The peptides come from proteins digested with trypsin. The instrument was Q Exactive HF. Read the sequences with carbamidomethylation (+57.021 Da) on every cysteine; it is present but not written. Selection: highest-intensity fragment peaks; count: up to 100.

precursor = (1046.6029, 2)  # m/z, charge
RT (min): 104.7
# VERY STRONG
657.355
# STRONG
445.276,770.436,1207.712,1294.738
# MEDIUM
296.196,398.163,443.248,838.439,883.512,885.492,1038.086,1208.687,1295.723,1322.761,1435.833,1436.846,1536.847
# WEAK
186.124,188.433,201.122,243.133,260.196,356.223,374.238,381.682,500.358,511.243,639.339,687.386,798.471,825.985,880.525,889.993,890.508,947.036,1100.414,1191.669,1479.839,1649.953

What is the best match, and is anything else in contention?
  VTLELGGKSPNIILPDANLK: 0.99

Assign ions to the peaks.
186.124	int. GK
201.122	b2
243.133	int. LE
260.196	y2
296.196	b3-H2O
374.238	y3
398.163	int. PDAN
443.248	b4
445.276	y4
639.339	y6-H2O
657.355	y6
770.436	y7
798.471	b8
883.512	y8
885.492	b9
889.993	y17^2+
1038.086	precursor-NH3^2+
1191.669	b12-H2O
1207.712	y11
1294.738	y12
1322.761	b13
1435.833	b14
1436.846	b14 isotope
1479.839	y14
1536.847	y15
1649.953	y16